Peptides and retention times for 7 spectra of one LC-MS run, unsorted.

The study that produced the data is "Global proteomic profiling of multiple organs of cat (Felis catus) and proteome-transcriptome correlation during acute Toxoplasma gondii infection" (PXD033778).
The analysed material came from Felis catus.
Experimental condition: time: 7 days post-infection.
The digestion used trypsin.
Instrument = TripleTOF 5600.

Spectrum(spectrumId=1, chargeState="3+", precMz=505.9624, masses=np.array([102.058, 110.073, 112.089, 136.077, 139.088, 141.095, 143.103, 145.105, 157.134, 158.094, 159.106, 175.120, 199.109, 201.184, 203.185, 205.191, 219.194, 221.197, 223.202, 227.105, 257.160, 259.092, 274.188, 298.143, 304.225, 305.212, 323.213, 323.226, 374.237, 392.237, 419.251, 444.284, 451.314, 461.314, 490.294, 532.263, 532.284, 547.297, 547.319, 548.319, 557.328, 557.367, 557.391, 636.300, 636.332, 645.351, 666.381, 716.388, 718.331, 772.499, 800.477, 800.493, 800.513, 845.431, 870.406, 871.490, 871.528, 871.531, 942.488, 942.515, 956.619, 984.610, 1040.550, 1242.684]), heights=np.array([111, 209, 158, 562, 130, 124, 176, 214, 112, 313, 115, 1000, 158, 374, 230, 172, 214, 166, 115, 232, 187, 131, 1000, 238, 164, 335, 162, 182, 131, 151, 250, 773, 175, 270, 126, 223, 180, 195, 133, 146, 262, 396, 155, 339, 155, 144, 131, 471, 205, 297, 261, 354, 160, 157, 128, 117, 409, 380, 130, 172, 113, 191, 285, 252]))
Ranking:
- [iTRAQ8plex]-RLPEAIEEVR (very high, 99%)
Identified fragments: 158.094 -> y1-NH3+; 175.120 -> y1+; 257.160 -> y2-NH3+; 274.188 -> y2+; 305.212 -> tag ion; 392.237 -> b4-NH3++; 461.314 -> b1+; 532.263 -> y4+; 548.319 -> b7-H2O++; 557.328 -> b7++; 557.367 -> b2-NH3+; 645.351 -> y5+; 716.388 -> y6+; 772.499 -> a4+; 800.493 -> b4+; 845.431 -> y7+; 871.531 -> b5+; 942.488 -> y8+; 956.619 -> a6+; 984.610 -> b6+; 1242.684 -> b8+
tR = 24.1 min

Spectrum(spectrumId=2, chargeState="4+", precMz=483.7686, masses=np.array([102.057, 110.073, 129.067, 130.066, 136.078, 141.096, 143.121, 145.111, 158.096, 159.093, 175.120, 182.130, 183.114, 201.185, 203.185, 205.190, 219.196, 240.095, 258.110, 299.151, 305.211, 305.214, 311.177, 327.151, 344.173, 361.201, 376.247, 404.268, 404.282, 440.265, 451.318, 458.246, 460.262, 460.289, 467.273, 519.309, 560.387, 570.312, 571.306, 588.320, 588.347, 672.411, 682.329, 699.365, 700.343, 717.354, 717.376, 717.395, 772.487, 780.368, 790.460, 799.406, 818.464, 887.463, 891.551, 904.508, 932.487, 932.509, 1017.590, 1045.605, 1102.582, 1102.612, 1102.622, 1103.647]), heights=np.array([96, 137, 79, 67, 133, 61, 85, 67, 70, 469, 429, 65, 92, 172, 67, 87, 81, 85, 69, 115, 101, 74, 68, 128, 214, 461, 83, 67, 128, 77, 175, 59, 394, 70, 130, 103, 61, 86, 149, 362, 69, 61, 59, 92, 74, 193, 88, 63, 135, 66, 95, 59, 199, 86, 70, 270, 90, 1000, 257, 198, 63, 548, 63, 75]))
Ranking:
- [iTRAQ8plex]-VREENLGLEQVWR (very high, 99%)
Identified fragments: 102.057 -> imm E; 158.096 -> y1-NH3+; 159.093 -> imm W; 175.120 -> y1+; 258.110 -> EQ internal; 305.214 -> tag ion; 344.173 -> y2-NH3+; 361.201 -> y2+; 404.282 -> b1+; 458.246 -> b5-NH3++; 460.262 -> y3+; 560.387 -> b2+; 570.312 -> y4-H2O+; 571.306 -> y4-NH3+; 588.320 -> y4+; 672.411 -> b3-NH3+; 699.365 -> y5-H2O+; 700.343 -> y5-NH3+; 717.376 -> y5+; 818.464 -> b4+; 887.463 -> y7+; 932.509 -> b5+; 1045.605 -> b6+; 1102.612 -> b7+
tR = 29.2 min

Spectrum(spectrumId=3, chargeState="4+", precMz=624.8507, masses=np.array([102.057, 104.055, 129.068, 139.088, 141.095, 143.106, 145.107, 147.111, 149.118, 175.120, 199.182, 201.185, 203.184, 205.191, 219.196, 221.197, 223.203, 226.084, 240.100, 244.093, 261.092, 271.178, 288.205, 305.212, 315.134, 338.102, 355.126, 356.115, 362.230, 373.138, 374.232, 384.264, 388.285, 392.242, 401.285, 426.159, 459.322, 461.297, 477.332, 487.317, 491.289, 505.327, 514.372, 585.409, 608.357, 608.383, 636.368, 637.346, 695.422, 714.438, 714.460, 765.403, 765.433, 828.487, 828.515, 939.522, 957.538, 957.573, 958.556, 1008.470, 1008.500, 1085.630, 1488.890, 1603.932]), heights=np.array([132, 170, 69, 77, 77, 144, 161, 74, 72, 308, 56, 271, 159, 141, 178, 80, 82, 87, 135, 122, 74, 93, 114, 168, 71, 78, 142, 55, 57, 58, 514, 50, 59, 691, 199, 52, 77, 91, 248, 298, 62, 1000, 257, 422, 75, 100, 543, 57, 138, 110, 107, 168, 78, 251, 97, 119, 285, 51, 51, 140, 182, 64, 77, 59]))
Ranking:
- [iTRAQ8plex]-SLMEQDVK[iTRAQ8plex]ENEALLLR (very high, 99%)
Identified fragments: 104.055 -> imm M; 175.120 -> y1+; 244.093 -> QD internal; 261.092 -> ME internal; 271.178 -> y2-NH3+; 288.205 -> y2+; 305.212 -> tag ion; 355.126 -> EQD-H2O internal; 373.138 -> EQD internal; 384.264 -> y3-NH3+; 392.242 -> b1+; 401.285 -> y3+; 477.332 -> a2+; 487.317 -> b2-H2O+; 505.327 -> b2+; 514.372 -> y4+; 585.409 -> y5+; 608.383 -> a3+; 636.368 -> b3+; 695.422 -> y9++; 714.460 -> y6+; 765.403 -> b4+; 828.487 -> y7+; 939.522 -> y8-H2O+; 957.538 -> y8+; 1008.500 -> b6+; 1488.890 -> y10+; 1603.932 -> y11+
tR = 34.5 min

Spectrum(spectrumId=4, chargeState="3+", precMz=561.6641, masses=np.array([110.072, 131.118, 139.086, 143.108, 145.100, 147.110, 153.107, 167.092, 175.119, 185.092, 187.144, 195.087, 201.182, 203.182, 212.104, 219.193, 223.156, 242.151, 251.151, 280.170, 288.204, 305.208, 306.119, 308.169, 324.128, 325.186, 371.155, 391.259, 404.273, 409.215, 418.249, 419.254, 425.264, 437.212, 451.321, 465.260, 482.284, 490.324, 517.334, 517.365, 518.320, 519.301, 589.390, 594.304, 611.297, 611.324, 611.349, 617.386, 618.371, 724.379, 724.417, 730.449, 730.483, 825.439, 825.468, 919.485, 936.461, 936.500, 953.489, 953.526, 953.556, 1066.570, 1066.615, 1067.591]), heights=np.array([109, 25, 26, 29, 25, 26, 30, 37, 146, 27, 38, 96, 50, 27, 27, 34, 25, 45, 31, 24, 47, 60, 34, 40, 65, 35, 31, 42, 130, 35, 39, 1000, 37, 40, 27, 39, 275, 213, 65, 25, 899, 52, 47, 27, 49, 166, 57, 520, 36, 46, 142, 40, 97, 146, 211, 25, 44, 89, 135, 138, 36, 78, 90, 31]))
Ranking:
- [iTRAQ8plex]-NVVLQTLEGHLR (very high, 99%)
Identified fragments: 110.072 -> imm H; 167.092 -> GH-CO internal; 175.119 -> y1+; 195.087 -> GH internal; 223.156 -> HL-CO internal; 242.151 -> LQ internal; 251.151 -> HL internal; 288.204 -> y2+; 391.259 -> a1+; 419.254 -> b1+; 425.264 -> y3+; 437.212 -> LEGH internal; 465.260 -> y4-NH3+; 482.284 -> y4+; 490.324 -> a2+; 518.320 -> b2+; 589.390 -> a3+; 594.304 -> y5-NH3+; 611.324 -> y5+; 617.386 -> b3+; 724.417 -> y6+; 730.483 -> b4+; 825.468 -> y7+; 936.500 -> y8-NH3+; 953.526 -> y8+; 1066.615 -> y9+
tR = 35.3 min

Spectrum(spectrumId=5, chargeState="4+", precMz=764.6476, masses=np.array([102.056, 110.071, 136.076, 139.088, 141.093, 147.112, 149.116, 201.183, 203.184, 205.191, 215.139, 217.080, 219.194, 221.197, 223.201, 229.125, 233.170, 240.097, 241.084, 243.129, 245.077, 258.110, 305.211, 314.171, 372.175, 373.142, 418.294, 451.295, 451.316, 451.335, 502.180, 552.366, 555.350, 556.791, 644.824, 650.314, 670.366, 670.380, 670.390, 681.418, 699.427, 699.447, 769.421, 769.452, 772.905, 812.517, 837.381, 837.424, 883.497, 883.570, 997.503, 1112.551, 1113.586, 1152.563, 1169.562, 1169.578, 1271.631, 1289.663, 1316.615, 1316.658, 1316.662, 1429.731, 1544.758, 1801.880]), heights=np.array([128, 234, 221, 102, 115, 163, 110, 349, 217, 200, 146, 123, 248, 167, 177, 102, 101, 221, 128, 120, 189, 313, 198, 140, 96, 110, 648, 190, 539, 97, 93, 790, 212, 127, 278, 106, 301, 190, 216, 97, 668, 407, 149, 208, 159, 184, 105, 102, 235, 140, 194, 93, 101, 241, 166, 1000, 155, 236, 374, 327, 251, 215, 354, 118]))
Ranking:
- [iTRAQ8plex]-LHDVNNDGFLDEQELEALFTK[iTRAQ8plex] (very high, 99%)
Identified fragments: 102.056 -> imm E; 110.071 -> imm H; 217.080 -> DE-CO internal; 240.097 -> EQ-H2O internal; 245.077 -> DE internal; 258.110 -> EQ internal; 305.211 -> tag ion; 314.171 -> LEA internal; 372.175 -> ELE internal; 418.294 -> b1+; 451.316 -> y1+; 502.180 -> DEQE internal; 552.366 -> y2+; 555.350 -> b2+; 556.791 -> b7++; 650.314 -> b9-NH3++; 670.380 -> b3+; 681.418 -> y3-H2O+; 699.427 -> y3+; 769.452 -> b4+; 812.517 -> y4+; 883.497 -> b5+; 883.570 -> y5+; 1112.551 -> b7+; 1152.563 -> b8-NH3+; 1169.578 -> b8+; 1316.658 -> b9+; 1429.731 -> b10+; 1544.758 -> b11+; 1801.880 -> b13+
tR = 41.0 min

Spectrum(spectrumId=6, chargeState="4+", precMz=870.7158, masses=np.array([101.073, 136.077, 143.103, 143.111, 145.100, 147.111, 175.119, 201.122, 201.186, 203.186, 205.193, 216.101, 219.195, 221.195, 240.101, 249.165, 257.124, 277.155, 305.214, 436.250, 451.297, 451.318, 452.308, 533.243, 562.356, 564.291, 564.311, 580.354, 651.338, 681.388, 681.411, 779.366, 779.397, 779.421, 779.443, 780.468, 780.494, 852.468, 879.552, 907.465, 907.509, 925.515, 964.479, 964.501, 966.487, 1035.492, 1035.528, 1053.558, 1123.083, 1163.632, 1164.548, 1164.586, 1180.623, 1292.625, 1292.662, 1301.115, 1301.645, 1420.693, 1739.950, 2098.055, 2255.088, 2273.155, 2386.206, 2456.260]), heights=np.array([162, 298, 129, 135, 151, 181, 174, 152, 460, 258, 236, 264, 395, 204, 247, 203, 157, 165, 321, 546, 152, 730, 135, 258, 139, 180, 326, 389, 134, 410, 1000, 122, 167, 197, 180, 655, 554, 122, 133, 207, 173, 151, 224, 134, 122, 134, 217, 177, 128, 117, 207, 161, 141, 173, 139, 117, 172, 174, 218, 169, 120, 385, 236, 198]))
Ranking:
- [iTRAQ8plex]-MQSQQGAEQQQQPRPVFISQVVTEK[iTRAQ8plex] (very high, 99%)
Identified fragments: 201.122 -> IS internal; 257.124 -> QQ internal; 305.214 -> tag ion; 436.250 -> b1+; 451.318 -> y1+; 562.356 -> y2-H2O+; 564.311 -> b2+; 580.354 -> y2+; 651.338 -> b3+; 681.411 -> y3+; 779.397 -> b4+; 780.468 -> y4+; 879.552 -> y5+; 907.465 -> b5+; 964.479 -> b6+; 1035.528 -> b7+; 1164.548 -> b8+; 1292.625 -> b9+; 1292.662 -> b20-NH3++; 1420.693 -> b10+; 2255.088 -> b17-H2O+; 2273.155 -> b17+; 2386.206 -> b18+; 2456.260 -> b19-NH3+
tR = 27.8 min

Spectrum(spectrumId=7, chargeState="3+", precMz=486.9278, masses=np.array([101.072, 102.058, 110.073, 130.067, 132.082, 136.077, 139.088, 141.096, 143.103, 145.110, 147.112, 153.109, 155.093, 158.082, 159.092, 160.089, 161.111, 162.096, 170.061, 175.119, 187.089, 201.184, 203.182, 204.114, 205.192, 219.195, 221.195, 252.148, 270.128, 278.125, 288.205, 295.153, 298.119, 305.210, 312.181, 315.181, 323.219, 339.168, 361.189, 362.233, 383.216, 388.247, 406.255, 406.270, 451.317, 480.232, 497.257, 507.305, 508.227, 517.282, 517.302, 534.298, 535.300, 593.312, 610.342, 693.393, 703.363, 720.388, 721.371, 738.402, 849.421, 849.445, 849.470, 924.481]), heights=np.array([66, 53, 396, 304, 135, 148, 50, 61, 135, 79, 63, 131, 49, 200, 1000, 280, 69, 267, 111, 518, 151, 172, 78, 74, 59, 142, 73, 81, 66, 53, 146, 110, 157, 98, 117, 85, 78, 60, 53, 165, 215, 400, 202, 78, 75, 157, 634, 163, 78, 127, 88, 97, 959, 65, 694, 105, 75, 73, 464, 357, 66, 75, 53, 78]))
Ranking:
- [iTRAQ8plex]-TEWQLNAHR (very high, 99%)
Identified fragments: 101.072 -> imm Q; 110.073 -> imm H; 159.092 -> imm W; 175.119 -> y1+; 295.153 -> y2-NH3+; 305.210 -> tag ion; 312.181 -> y2+; 361.189 -> y6-NH3++; 383.216 -> y3+; 406.255 -> b1+; 480.232 -> y4-NH3+; 497.257 -> y4+; 507.305 -> a2+; 517.302 -> b2-H2O+; 535.300 -> b2+; 593.312 -> y5-NH3+; 610.342 -> y5+; 693.393 -> a3+; 703.363 -> b3-H2O+; 721.371 -> b3+; 738.402 -> y6+; 849.445 -> b4+; 924.481 -> y7+
tR = 20.4 min